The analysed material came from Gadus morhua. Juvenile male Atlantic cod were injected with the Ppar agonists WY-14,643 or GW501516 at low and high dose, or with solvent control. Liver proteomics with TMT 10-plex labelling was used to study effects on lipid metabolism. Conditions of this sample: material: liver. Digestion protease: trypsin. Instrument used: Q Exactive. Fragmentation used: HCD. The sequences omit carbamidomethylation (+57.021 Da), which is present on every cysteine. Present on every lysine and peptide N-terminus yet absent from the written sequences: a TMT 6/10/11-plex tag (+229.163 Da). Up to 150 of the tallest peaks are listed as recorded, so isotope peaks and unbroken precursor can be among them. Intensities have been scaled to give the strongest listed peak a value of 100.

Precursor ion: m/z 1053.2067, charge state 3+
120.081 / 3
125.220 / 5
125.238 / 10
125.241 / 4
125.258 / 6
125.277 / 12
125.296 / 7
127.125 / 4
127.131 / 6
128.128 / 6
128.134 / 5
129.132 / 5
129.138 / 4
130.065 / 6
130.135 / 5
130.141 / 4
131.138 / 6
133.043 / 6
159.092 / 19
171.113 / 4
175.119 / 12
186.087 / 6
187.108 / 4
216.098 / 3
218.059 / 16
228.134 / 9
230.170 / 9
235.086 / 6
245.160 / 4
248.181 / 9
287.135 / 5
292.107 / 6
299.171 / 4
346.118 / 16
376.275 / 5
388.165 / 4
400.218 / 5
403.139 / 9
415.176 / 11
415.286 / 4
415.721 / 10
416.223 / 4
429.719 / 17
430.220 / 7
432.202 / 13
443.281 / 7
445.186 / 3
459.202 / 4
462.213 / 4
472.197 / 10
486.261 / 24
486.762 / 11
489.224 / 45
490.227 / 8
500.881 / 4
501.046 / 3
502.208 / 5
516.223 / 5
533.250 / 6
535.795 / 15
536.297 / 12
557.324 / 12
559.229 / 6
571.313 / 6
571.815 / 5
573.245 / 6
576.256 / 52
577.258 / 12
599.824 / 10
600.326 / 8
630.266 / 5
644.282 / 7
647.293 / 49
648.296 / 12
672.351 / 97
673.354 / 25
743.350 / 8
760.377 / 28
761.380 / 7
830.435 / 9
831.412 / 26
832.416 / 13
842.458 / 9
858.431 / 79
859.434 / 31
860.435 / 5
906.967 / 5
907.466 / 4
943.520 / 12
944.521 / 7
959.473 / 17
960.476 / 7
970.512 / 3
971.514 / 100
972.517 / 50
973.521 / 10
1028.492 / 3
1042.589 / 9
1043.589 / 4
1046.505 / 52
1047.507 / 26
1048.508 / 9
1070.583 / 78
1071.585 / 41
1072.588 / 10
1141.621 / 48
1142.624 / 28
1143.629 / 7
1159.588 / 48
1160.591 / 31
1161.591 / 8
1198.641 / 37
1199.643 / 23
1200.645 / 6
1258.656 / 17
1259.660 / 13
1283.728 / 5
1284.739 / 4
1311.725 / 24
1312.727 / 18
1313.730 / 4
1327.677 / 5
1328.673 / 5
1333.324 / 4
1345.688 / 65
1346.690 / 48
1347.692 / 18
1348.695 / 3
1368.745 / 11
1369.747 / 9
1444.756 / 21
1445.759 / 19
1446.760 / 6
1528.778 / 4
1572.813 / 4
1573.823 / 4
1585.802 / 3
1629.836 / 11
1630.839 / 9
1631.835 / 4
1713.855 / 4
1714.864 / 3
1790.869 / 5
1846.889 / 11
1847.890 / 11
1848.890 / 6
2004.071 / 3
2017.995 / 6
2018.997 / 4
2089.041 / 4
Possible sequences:
1. GGVNDWLVAGLGCGQVSVLSQALASGPCR 0.99
Mods: only the fixed ones
Formula: C132[13C]4H222N39[15N]O42S2
Monoisotopic mass: 3156.6011 Da
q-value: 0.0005
Protein's organism: Gadus morhua
Neutral mass: 3156.598 Da
Residues the ladder does not order: G1-V3, P27-C28
Fragment annotation: reporter ion at 127.125; reporter ion at 127.131; reporter ion at 128.128; reporter ion at 128.134; reporter ion at 129.132; reporter ion at 129.138; reporter ion at 130.135; reporter ion at 130.141; reporter ion at 131.138; immonium C(cam) at 133.043; immonium W at 159.092; internal VA at 171.113; y1 at 175.119; internal GQ at 186.087; internal VS at 187.108; internal SQ at 216.098; internal GC at 218.059; internal QV at 228.134; intact tag at 230.170; internal SQA at 287.135; internal AGLG at 299.171; internal CGQ at 346.118; internal GLGC at 388.165; internal LSQA at 400.218; internal GCGQ at 403.139; y3-NH3 at 415.176; a3 at 415.286; y3 at 432.202; b3 at 443.281; internal CGQV at 445.186; y4-NH3 at 472.197; y4 at 489.224; y4+i at 490.227; b4 at 557.324; y5-NH3 at 559.229; y5 at 576.256; y5+i at 577.258; y6-NH3 at 630.266; y6 at 647.293; y6+i at 648.296; b5 at 672.351; b5+i at 673.354; y7-NH3 at 743.350; y7 at 760.377; y7+i at 761.380; a6 at 830.435; y8 at 831.412; y8+i at 832.416; b6 at 858.431; b6+i at 859.434; b6+2i at 860.435; a7 at 943.520; a7+i at 944.521; y9 at 959.473; y9+i at 960.476; b7 at 971.514; b7+i at 972.517; b7+2i at 973.521; y10-H2O at 1028.492; a8 at 1042.589; a8+i at 1043.589; y10 at 1046.505; y10+i at 1047.507; y10+2i at 1048.508; b8 at 1070.583; b8+i at 1071.585; b8+2i at 1072.588; b9 at 1141.621; b9+i at 1142.624; b9+2i at 1143.629; y11 at 1159.588; y11+i at 1160.591; y11+2i at 1161.591; b10 at 1198.641; b10+i at 1199.643; b10+2i at 1200.645; y12 at 1258.656; y12+i at 1259.660; a11 at 1283.728; a11+i at 1284.739; b11 at 1311.725; b11+i at 1312.727; b11+2i at 1313.730; y13-H2O at 1327.677; y13-NH3 at 1328.673; y13 at 1345.688; y13+i at 1346.690; y13+2i at 1347.692; y13+3i at 1348.695; b12 at 1368.745; b12+i at 1369.747; y14 at 1444.756; y14+i at 1445.759; y14+2i at 1446.760; b13 at 1528.778; y15 at 1572.813; y15+i at 1573.823; b14 at 1585.802; y16 at 1629.836; y16+i at 1630.839; y16+2i at 1631.835; b15 at 1713.855; b15+i at 1714.864; y18 at 1846.889; y18+i at 1847.890; y18+2i at 1848.890